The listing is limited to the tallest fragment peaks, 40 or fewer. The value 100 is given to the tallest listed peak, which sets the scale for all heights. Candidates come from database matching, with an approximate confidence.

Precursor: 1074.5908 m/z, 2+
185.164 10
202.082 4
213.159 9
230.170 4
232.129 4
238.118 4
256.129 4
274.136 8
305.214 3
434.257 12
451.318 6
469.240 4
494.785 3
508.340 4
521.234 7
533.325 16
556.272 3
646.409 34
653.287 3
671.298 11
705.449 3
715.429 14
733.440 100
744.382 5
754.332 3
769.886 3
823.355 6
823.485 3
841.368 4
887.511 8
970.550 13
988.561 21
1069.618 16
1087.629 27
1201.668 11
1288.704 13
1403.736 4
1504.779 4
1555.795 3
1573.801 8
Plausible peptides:
- [TMTpro]-EVLSPGTVNSDTSLVLVN (0.99)
Mods: a TMTpro tag on the N-terminus; Elemental formula: C87[13C]7H159N21[15N]2O33; Theoretical neutral mass: 2147.1646 Da; Mass error: +1.1 ppm; Cleavages seen: 12 of 17; Measured neutral mass: 2147.167 Da; Cleavage: one end was not made by the enzyme
Fragment matches:
185.16,internal VL-CO
202.08,internal NS
213.16,internal VL
232.13,y2
238.12,internal PGT-H2O
256.13,internal PGT
305.21,intact tag
434.26,b1
469.24,internal PGTVN
533.33,b2
556.27,internal PGTVNS
646.41,b3
705.45,a4
715.43,b4-H2O
733.44,b4
887.51,b6
970.55,b7-H2O
988.56,b7
1069.62,b8-H2O
1087.63,b8
1201.67,b9
1288.70,b10
1403.74,b11
1504.78,b12
1573.80,b13-H2O

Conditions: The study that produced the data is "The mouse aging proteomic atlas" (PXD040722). This sample is of Mus musculus origin. Conditions of this sample: strain: C57BL/6J; genotype: wild type; mixed in run: ages 6, 15, 24 and 30 months. The digesting enzyme was trypsin. What were the spectra measured on? Orbitrap Fusion Lumos.